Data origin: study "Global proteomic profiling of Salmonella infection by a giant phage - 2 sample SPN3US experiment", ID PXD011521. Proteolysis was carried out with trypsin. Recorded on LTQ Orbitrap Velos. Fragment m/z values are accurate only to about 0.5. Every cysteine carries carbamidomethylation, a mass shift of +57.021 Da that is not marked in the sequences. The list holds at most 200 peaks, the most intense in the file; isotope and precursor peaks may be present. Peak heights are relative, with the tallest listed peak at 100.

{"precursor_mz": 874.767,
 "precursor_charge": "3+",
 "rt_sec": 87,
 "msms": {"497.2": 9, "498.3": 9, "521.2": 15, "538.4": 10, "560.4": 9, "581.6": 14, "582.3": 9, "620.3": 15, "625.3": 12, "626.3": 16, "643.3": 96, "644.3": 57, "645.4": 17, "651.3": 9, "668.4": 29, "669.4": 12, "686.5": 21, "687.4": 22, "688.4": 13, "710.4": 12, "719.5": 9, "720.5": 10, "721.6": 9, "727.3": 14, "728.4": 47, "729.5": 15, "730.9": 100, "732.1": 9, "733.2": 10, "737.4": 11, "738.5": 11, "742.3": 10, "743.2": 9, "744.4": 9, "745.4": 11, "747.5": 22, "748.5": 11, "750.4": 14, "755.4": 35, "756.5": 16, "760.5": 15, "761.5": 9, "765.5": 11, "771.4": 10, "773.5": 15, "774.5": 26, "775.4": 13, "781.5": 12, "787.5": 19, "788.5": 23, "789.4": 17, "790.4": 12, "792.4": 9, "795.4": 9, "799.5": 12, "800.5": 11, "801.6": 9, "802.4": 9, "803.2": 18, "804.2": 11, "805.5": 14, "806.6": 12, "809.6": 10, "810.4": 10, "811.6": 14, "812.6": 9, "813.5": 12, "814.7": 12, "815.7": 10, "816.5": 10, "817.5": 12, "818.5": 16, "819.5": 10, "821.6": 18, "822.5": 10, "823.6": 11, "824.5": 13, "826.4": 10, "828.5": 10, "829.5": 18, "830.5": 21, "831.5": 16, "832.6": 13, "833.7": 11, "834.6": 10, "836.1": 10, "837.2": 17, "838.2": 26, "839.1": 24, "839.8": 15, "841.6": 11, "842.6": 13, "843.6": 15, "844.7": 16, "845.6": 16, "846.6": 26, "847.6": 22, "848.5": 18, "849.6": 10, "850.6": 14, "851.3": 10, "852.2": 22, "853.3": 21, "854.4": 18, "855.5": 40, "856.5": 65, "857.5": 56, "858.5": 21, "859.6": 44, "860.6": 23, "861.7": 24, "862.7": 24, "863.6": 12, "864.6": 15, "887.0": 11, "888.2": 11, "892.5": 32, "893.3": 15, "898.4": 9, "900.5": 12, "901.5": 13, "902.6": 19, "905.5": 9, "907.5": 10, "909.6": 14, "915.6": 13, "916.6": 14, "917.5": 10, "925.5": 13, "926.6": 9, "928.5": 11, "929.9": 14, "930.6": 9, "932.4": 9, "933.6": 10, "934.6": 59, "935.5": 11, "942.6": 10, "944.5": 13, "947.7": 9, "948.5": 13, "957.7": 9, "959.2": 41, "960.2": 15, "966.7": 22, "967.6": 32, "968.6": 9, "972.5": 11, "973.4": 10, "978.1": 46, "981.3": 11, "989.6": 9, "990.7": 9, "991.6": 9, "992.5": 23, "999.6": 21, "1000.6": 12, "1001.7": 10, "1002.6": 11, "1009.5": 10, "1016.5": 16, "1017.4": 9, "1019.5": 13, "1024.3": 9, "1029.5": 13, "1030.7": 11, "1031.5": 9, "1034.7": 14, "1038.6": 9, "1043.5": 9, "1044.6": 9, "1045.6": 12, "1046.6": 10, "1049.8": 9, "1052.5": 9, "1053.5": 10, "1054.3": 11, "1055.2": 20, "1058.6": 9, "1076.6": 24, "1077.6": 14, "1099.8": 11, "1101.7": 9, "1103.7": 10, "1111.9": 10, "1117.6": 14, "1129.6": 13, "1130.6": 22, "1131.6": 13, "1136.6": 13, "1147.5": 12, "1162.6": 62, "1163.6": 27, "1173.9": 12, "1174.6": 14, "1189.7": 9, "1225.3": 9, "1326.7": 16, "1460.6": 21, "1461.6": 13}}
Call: NPVLMLSPGPGVPSEAGCMPELLTR
Confidence: 90%
Chemical formula: C113H188N30O35S3
Intensity explained: 21%
Bond coverage: 10 of 24
Fragment matches:
- 728.4: y6
- 859.6: y7
- 1019.5: y8
- 1076.6: y9
- 1147.5: y10
- 1460.6: y13
- 730.9: y13(2+)
- 934.6: y18(2+)
- 978.1: y19(2+)
- 1034.7: y20(2+)
- 668.4: b6
- 755.4: b7
- 909.6: b9
- 1162.6: b12
- 892.5: b9-NH3
- 669.4: b6 M+1
- 729.5: y6 M+1
- 756.5: b7 M+1
- 860.6: y7 M+1
- 893.3: b9-NH3 M+1
- 1077.6: y9 M+1
- 1163.6: b12 M+1
- 1461.6: y13 M+1